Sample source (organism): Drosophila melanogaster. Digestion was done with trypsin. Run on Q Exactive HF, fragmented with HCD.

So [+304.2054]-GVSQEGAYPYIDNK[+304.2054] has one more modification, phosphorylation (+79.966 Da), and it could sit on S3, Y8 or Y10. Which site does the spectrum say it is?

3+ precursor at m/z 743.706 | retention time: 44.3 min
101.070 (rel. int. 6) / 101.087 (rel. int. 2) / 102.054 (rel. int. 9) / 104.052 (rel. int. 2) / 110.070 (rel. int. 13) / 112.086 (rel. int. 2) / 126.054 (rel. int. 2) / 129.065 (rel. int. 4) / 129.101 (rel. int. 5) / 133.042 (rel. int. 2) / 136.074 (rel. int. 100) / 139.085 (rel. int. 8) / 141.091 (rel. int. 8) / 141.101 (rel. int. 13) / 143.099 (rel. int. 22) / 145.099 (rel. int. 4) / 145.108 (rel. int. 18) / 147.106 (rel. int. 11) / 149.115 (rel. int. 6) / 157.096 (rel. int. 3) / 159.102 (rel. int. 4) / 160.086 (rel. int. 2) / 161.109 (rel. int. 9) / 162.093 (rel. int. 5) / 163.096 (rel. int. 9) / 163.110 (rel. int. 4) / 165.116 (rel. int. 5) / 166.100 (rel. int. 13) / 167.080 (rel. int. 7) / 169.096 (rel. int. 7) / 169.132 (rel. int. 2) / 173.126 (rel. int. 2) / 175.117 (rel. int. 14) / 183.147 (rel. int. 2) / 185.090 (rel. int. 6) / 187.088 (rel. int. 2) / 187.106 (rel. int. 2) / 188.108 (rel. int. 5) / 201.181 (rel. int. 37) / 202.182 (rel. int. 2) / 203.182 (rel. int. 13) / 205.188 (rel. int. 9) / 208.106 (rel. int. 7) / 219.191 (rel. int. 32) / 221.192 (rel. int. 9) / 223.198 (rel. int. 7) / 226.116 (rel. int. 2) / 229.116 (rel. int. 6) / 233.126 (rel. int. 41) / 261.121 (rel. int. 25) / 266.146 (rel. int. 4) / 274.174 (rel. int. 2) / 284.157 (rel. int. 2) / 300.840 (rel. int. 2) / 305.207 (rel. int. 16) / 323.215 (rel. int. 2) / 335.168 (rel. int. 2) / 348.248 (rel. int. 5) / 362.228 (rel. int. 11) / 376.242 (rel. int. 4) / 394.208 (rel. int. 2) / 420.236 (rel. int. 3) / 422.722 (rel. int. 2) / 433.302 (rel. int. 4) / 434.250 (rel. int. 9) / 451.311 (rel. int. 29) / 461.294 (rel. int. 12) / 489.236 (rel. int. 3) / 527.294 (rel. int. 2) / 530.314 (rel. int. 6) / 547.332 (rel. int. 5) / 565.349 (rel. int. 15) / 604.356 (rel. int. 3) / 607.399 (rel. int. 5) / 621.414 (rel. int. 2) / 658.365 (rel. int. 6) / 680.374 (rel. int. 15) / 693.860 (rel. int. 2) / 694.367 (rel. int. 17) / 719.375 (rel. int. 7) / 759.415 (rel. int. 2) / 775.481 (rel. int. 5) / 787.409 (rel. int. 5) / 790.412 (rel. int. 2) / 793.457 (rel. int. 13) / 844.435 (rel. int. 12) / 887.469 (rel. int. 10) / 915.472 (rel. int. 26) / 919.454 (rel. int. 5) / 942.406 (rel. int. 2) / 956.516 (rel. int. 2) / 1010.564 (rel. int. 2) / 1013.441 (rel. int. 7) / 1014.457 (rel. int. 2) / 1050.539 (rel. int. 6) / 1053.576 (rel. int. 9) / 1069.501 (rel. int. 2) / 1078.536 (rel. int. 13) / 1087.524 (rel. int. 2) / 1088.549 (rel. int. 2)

With the modification at S3, the peptide reads [+304.2054]-GVS[+79.9663]QEGAYPYIDNK[+304.2054]. The site that agrees with b6 at 942.406 and b7 at 1013.441 is S3 and not Y8. On the basis of b6 at 942.406, b7 at 1013.441 and y6 at 1053.576, the site that fits is S3, not Y10.

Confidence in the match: 99%
Explained peaks:
- 101.070: imm Q
- 102.054: imm E
- 136.074: imm Y
- 305.207: whole tag
- 362.228: b1
- 433.302: a2
- 451.311: y1
- 461.294: b2
- 530.314: b3-H3PO4
- 565.349: y2
- 658.365: b4-H3PO4
- 680.374: y3
- 787.409: b5-H3PO4
- 793.457: y4
- 844.435: b6-H3PO4
- 915.472: b7-H3PO4
- 942.406: b6
- 956.516: y5
- 1013.441: b7
- 1053.576: y6
- 1078.536: b8-H3PO4